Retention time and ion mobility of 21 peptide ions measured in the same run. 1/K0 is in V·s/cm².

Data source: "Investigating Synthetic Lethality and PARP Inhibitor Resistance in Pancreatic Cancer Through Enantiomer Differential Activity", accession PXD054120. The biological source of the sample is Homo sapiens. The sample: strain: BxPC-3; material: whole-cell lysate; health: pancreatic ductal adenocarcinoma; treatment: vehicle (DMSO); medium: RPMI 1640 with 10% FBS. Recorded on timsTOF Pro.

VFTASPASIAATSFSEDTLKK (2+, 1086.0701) RT 38.8 min; 1/K0 = 1.350
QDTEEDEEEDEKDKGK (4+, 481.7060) RT 7.7 min; 1/K0 = 0.762
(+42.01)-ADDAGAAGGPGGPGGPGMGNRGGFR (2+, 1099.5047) RT 27.3 min; 1/K0 = 1.184
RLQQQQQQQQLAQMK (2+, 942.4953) RT 17.0 min; 1/K0 = 1.128
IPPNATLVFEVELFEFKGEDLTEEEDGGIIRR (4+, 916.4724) RT 58.7 min; 1/K0 = 1.085
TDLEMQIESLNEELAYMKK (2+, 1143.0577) RT 48.4 min; 1/K0 = 1.306
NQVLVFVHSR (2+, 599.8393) RT 26.2 min; 1/K0 = 0.941
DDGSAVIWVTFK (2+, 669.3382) RT 58.6 min; 1/K0 = 0.927
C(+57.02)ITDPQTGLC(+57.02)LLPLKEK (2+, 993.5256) RT 40.2 min; 1/K0 = 1.179
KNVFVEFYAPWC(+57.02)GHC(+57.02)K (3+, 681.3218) RT 37.9 min; 1/K0 = 0.949
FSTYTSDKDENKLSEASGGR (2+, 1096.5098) RT 20.0 min; 1/K0 = 1.153
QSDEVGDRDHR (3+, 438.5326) RT 9.4 min; 1/K0 = 0.713
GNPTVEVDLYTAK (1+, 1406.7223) RT 37.8 min; 1/K0 = 1.189
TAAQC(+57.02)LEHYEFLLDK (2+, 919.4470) RT 39.5 min; 1/K0 = 1.142
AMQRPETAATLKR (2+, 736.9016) RT 14.7 min; 1/K0 = 1.038
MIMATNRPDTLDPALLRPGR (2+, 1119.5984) RT 34.6 min; 1/K0 = 1.255
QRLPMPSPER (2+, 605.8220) RT 20.8 min; 1/K0 = 0.908
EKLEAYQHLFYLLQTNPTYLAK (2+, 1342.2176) RT 48.5 min; 1/K0 = 1.328
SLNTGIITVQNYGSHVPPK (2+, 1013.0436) RT 32.5 min; 1/K0 = 1.276
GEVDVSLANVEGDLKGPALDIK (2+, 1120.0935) RT 42.1 min; 1/K0 = 1.282
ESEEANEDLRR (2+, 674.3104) RT 14.3 min; 1/K0 = 0.955